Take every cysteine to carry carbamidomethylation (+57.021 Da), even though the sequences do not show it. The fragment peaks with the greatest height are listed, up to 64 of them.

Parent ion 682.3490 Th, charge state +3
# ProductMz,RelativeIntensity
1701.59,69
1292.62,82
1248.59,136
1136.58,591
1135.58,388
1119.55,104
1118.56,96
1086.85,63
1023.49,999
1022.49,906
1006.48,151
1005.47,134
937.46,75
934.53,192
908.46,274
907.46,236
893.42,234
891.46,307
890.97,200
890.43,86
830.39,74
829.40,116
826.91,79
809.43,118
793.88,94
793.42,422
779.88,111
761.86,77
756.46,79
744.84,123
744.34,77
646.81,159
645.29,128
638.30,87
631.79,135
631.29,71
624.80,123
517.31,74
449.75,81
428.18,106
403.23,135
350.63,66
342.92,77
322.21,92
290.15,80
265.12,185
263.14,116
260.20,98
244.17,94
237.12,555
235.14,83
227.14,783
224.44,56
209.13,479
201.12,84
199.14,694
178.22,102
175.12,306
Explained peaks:
y2	260.20
y7	756.46
y13	1292.62
y13++	646.81
y16++	809.43
y17++	890.97
b2	265.12
b3	428.18
y13-NH3++	638.30
a2	237.12
y17++ isotope	891.46
Best candidate: TYYVLLPGGSAEPTVAQIK + a potassium ion in place of a proton (+37.956 Da) (site open) [uncertain, 40%]; alternatively other [uncertain, 60%]

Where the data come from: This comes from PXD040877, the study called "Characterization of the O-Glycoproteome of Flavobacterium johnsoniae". Material from Flavobacterium johnsoniae UW101 was analysed. Conditions of this sample: strain: UW101; extract: SDS-PAGE gel bands, trypsin digest. Digest: trypsin. The mass spectrometer was Orbitrap Fusion Lumos.